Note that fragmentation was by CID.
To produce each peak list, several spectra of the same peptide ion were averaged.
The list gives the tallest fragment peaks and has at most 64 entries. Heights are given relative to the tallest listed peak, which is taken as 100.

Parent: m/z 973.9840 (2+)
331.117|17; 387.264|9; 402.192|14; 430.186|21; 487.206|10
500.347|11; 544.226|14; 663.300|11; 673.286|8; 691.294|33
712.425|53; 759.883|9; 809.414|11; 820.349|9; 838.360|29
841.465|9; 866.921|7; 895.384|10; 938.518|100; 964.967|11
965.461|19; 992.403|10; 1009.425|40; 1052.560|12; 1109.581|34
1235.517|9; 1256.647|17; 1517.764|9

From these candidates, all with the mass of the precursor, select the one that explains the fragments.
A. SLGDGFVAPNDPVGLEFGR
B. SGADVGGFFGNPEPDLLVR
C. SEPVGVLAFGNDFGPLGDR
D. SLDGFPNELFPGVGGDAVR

Answer: B
Ion matches (b and y): 2 for A, 18 for B, 0 for C and 0 for D.

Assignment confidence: confident, 99%
Ions assigned:
mz,ion
938.518,y8+
712.425,y6+
1009.425,b11+
1109.581,y10+
691.294,b8+
838.360,b9+
430.186,b5+
965.461,parent-NH3++
331.117,b4+
1256.647,y11+
402.192,a5+
544.226,b7+
1052.560,y9+
964.967,parent-H2O++
663.300,a8+
500.347,y4+
992.403,b11-NH3+
487.206,b6+
895.384,b10+
1517.764,y14+
820.349,b9-H2O+
841.465,y7+
1235.517,b13+
387.264,y3+
673.286,b8-H2O+